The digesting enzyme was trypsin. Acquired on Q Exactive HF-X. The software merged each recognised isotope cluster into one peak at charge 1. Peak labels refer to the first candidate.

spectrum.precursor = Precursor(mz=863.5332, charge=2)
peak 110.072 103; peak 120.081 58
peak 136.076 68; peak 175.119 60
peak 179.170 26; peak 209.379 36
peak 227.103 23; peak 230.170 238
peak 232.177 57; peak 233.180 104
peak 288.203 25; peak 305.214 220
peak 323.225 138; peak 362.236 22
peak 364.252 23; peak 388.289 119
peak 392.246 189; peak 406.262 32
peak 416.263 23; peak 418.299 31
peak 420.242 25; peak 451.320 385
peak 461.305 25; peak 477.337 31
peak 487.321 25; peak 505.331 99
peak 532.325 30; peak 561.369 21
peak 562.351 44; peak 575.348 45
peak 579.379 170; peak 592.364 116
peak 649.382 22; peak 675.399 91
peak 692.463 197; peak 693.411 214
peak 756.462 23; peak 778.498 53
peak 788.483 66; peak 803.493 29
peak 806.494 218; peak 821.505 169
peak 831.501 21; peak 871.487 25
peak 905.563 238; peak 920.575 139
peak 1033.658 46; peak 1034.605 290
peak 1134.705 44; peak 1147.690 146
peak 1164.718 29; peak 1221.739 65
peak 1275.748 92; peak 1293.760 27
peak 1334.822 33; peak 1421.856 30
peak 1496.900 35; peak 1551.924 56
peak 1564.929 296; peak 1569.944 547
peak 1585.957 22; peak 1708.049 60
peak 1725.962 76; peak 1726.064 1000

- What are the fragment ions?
  305.214 tag ion; 364.252 a1; 392.246 b1; 451.320 y1; 477.337 a2; 487.321 b2-H2O; 505.331 b2; 561.369 y2-H2O; 562.351 y2-NH3; 579.379 y2; 592.364 b3; 675.399 b4-H2O; 692.463 y3; 693.411 b4; 778.498 a5; 788.483 b5-H2O; 803.493 y4-H2O; 806.494 b5; 821.505 y4; 905.563 b6; 920.575 y5; 1033.658 y6; 1034.605 b7; 1134.705 y7; 1147.690 b8; 1221.739 y8; 1275.748 b9; 1334.822 y9; 1726.064 parent

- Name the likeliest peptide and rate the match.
  (+304.21)-SLSTIVELQK(+304.21)
ID confidence: 99%
Competing matches: -

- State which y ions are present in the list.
  y1, y2, y3, y4, y5, y6, y7, y8 and y9.

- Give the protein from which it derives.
  Uveal autoantigen with coiled-coil domains and ankyrin repeats isoform X1 (UACA, A0A9F2W9R1), residues 1283 to 1292.

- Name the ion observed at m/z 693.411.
  The peak at m/z 693.411 comes from b4, that is, the first 4 residues (SLST), charge 1+.